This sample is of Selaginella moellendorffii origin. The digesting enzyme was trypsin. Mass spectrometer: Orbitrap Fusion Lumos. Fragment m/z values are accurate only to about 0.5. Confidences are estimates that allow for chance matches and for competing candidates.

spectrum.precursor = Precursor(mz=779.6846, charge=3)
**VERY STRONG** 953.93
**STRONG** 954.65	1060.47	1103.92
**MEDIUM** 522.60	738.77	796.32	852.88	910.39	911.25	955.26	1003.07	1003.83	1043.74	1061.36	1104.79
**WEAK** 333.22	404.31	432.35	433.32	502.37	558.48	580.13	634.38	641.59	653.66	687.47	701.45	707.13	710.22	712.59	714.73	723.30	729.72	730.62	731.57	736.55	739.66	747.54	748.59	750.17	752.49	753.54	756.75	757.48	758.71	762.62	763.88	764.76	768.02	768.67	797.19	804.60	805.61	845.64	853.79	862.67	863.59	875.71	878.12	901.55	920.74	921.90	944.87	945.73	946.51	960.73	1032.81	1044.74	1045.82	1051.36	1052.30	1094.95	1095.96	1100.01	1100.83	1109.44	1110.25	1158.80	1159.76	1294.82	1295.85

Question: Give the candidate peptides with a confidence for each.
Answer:
- MSNVSDLDGLM[Oxidation]DPAAYEEHVK, almost certain, 99%

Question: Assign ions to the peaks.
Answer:
- b3, 333.22
- b4, 432.35
- b4 M+1, 433.32
- y9++, 522.60
- y11++, 653.66
- y13++, 738.77
- b7, 747.54
- b7 M+1, 748.59
- y14++, 796.32
- y6, 804.60
- y6 M+1, 805.61
- y15++, 852.88
- b8, 862.67
- y7, 875.71
- y16++, 910.39
- y8, 946.51
- y17++, 953.93
- y18++, 1003.07
- y9, 1043.74
- y9 M+1, 1044.74
- y19++, 1060.47
- y20++, 1103.92
- y10, 1158.80
- y10 M+1, 1159.76

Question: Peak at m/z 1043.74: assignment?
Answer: You are looking at y9 at m/z 1043.74, which corresponds to the last 9 residues (PAAYEEHVK), charge 1+.

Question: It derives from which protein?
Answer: Glycine cleavage system H protein (SELMODRAFT_129640, D8T153), residues 142 to 162 (shared; other genes: 1).

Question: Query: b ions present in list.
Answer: b3, b4, b7 and b8.